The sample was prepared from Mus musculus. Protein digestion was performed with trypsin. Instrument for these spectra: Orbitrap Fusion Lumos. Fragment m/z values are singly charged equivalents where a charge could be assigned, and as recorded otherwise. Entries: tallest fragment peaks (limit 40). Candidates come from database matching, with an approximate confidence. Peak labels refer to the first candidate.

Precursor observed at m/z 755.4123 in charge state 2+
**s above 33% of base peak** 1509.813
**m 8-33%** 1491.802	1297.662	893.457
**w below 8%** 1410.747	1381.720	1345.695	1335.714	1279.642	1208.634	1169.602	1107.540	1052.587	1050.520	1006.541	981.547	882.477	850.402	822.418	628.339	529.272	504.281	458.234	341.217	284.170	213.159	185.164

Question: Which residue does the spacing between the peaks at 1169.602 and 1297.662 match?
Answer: Gap 128.060: glutamine (Q), residue mass 128.059.

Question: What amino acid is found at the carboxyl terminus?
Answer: K (lysine).

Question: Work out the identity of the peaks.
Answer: 284.17 y2; 458.23 y4; 529.27 y5; 628.34 y6; 822.42 y7; 893.46 y8; 1006.54 y9; 1169.60 y10; 1297.66 y11; 1410.75 y12; 213.16 b2; 341.22 b3; 504.28 b4; 882.48 b7; 981.55 b8; 1052.59 b9; 1279.64 y11-H2O; 1208.63 b11-H2O; 1345.70 b12-H2O; 185.16 a2; 1509.81 p

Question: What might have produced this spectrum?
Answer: VIQYLAH[+57.0215]VASSHK
Est. probability: 90%

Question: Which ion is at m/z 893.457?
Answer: m/z 893.457 represents y8, namely the last 8 residues (AHVASSHK), charge 1+.

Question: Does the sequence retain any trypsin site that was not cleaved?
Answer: None were missed.

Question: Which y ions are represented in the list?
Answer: y2, y4, y5, y6, y7, y8, y9, y10, y11 and y12.